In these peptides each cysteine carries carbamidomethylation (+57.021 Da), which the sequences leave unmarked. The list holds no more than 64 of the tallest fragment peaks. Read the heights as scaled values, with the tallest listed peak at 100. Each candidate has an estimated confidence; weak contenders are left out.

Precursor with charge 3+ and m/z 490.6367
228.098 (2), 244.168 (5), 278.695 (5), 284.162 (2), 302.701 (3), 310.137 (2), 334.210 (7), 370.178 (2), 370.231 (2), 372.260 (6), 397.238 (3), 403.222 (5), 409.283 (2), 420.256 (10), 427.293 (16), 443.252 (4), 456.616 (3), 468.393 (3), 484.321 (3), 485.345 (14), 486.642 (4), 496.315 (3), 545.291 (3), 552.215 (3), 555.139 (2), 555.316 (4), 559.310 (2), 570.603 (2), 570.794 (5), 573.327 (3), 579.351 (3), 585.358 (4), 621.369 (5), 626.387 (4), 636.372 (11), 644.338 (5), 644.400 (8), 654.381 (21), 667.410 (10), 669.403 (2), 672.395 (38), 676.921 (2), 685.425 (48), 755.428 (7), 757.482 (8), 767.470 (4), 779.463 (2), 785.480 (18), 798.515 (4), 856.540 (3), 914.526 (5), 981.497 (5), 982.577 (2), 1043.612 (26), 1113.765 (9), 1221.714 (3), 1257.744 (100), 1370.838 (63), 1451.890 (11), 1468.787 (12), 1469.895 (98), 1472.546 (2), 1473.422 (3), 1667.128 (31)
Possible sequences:
1) VLK(+86.04)STGIEAIKPK - 0.30
2) something else - 0.70
Peaks accounted for: {"244.168": "y2", "372.260": "y3", "485.345": "y4", "278.695": "y5^2", "685.425": "y6", "798.515": "y7", "1043.612": "y10", "1257.744": "y11", "1370.838": "y12", "427.293": "b3", "672.395": "b6", "785.480": "b7", "914.526": "b8", "667.410": "y6-H2O", "334.210": "y6-H2O^2", "676.921": "y12-H2O^2", "409.283": "b3-H2O", "496.315": "b4-H2O", "654.381": "b6-H2O", "767.470": "b7-H2O", "644.400": "a6", "757.482": "a7", "1469.895": "p", "403.222": "int(K(+86.04)ST)"}

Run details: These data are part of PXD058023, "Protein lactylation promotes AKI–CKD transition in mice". organism=Mus musculus. The sample: material: kidney. Cleavage enzyme: trypsin. Run on timsTOF Pro. Fragments with a clear isotope pattern were recalculated as singly charged ions.